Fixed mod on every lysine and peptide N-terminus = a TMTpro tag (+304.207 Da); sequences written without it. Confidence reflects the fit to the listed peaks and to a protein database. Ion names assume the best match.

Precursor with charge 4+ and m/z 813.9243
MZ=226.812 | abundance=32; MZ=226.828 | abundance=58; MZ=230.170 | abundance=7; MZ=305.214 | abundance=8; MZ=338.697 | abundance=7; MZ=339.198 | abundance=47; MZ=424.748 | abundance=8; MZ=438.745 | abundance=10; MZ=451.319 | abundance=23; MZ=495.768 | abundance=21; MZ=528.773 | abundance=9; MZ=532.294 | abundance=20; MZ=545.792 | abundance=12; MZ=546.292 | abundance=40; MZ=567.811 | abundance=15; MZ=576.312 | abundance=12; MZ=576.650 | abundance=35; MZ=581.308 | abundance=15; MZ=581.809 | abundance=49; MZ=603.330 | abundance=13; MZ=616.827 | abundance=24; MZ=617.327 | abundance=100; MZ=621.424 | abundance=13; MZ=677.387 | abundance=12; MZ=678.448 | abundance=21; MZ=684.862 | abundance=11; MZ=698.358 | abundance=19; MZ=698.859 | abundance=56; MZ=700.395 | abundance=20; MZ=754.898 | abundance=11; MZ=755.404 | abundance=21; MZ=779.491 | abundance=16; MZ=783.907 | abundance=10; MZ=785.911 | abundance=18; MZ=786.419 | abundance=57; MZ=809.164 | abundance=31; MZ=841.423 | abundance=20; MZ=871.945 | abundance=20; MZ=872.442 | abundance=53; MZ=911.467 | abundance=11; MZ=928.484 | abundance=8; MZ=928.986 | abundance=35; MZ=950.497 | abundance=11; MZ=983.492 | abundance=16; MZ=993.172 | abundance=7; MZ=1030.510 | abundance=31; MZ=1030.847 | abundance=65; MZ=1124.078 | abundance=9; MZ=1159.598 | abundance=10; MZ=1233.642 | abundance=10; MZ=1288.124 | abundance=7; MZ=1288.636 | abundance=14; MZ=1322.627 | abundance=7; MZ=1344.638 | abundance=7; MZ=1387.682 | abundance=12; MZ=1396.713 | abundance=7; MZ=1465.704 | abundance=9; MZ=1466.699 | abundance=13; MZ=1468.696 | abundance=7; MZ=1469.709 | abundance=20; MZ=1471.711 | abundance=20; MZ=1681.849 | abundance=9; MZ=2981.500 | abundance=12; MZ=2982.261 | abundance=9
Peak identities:
  451.319 y1 +K
  621.424 y3 +GL
  678.448 y4 +G
  779.491 y5 +T
  700.395 y10^2
  786.419 y12^2 +GD
  872.442 y14^2 +GN[Deamidated]
  928.986 y15^2 +I
  1288.636 y22^2
  677.387 b3 +RTD
  339.198 b3^2
  438.745 b5^2 +AQ
  495.768 b6^2 +N
  546.292 b7^2 +T
  581.809 b8^2 +A
  1233.642 b9 +A
  617.327 b9^2
  1396.713 b10 +Y
  698.859 b10^2
  755.404 b11^2 +I
  783.907 b12^2 +G
  1681.849 b13 +N[Deamidated]
  841.423 b13^2
  1288.124 b21^2
  1387.682 y24-H2O^2
  305.214 cleaved tag
What it could be:
1) RTDAQNTAAYIGN[Deamidated]GDRAETYTGGLK	secure, 99%
Formula: C126[13C]14H224N36[15N]4O48; Bonds covered: 15 of 24; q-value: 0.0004; Order not shown by the fragments: R1-D3, A4-Q5, G14-D15, R16-Y20, G23-L24

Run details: Cleaved with trypsin. The instrument in this experiment was Orbitrap Fusion Lumos.